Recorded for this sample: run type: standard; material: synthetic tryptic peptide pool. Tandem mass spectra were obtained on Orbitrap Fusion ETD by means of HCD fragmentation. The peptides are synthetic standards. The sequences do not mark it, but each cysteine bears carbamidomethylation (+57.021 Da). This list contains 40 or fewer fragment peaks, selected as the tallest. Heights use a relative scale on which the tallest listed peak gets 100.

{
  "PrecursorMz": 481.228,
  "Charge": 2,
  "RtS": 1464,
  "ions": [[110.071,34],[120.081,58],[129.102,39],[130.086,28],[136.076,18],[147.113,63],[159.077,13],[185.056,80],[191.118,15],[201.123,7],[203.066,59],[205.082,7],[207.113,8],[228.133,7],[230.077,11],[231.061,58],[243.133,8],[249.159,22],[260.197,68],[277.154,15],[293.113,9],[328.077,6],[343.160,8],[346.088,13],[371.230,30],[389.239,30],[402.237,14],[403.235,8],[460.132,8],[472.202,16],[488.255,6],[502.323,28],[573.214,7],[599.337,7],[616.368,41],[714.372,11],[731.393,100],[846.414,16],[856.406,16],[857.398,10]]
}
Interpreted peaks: 147.11 -> y1 | 260.20 -> y2 | 389.24 -> y3 | 502.32 -> y4 | 616.37 -> y5 | 731.39 -> y6 | 846.41 -> y7 | 231.06 -> b2 | 346.09 -> b3 | 460.13 -> b4 | 573.21 -> b5 | 129.10 -> y1-18 | 130.09 -> y1-17 | 371.23 -> y3-18 | 599.34 -> y5-17 | 714.37 -> y6-17 | 328.08 -> b3-18 | 203.07 -> a2 | 228.13 -> internal-NL | 230.08 -> internal-DN | 243.13 -> internal-LE | 343.16 -> internal-DNL | 472.20 -> internal-DNLE
Proposed sequence: DDDNLELK - 99%
Mods: none; Monoisotopic mass: 960.4400 Da; Backbone bonds with an ion: 7 of 7; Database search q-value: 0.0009; Measured neutral mass: 960.441 Da; Order taken from the database: none